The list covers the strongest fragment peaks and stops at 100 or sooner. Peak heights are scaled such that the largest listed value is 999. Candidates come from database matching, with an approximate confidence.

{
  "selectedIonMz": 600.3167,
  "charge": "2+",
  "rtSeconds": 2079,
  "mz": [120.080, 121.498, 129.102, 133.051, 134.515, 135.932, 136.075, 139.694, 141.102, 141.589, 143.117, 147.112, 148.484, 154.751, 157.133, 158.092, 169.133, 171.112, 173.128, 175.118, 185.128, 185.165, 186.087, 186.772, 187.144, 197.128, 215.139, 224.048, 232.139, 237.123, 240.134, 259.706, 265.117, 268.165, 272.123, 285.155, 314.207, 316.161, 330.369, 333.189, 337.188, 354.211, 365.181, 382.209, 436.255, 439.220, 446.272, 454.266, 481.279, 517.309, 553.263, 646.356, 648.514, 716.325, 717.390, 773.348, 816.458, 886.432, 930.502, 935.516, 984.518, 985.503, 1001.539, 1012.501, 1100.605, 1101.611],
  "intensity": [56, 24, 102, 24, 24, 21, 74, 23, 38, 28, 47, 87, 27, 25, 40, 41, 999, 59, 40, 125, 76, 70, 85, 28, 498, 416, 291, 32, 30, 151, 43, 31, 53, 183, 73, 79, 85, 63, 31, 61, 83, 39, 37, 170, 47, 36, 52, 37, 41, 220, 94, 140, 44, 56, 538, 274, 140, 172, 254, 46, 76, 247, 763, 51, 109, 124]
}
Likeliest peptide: TIVLGYGGYEK
Match probability: 0.99
Mods: none
Elemental formula: C56H86N12O17
Intensity explained: 30%
Cleavages seen: 7 of 10
Protein's organism: Flavobacterium johnsoniae
Neutral mass: 1198.619 Da
Order not fixed by the main ion series: T1-I2, Y9-E10
Interpreted peaks:
- a(2), 187.14
- b(2)-H2O, 197.13
- b(2), 215.14
- y(7), 773.35
- y(9), 985.50
- y(8), 886.43
- y(1)-H2O, 129.10
- y(5), 553.26
- y(1), 147.11
- b(3), 314.21
- immonium Y, 136.08
- y(6), 716.33
- y(3), 439.22

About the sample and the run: Source species: Flavobacterium johnsoniae UW101. Cells fractionated into membrane, soluble and culture fluid; SDS-PAGE, 12 gel bands excised, in-gel trypsin digestion; label-free LC-MS/MS on Orbitrap Fusion Lumos. Conditions of this sample: strain: UW101; extract: SDS-PAGE gel bands, trypsin digest. The peptides come from proteins digested with trypsin. Instrument = Orbitrap Fusion Lumos.